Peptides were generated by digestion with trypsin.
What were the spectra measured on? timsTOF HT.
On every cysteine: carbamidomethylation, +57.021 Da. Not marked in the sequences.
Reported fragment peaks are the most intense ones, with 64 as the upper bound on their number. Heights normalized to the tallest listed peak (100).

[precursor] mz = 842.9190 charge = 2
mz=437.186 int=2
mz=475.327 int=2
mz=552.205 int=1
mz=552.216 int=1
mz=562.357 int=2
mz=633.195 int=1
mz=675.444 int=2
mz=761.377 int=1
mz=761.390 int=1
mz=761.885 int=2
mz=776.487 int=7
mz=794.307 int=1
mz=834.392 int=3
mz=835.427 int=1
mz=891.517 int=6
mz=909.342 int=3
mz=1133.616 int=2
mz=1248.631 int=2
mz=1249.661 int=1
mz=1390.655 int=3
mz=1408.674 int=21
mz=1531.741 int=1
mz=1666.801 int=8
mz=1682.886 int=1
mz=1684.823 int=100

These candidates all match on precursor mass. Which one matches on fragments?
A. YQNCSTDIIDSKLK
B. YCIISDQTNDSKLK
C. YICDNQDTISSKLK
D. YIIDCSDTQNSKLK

C, peptide YICDNQDTISSKLK.

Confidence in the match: 0.99
Peak assignments: {"y4": 475.327, "y5": 562.357, "y6": 675.444, "y7": 776.487, "y8": 891.517, "y10": 1133.616, "y11": 1248.631, "y12": 1408.674, "y13^2": 761.377, "b3": 437.186, "b4": 552.216, "b6": 794.307, "b7": 909.342, "y12-H2O": 1390.655, "prec": 1684.823, "y13^2 iso1": 761.885}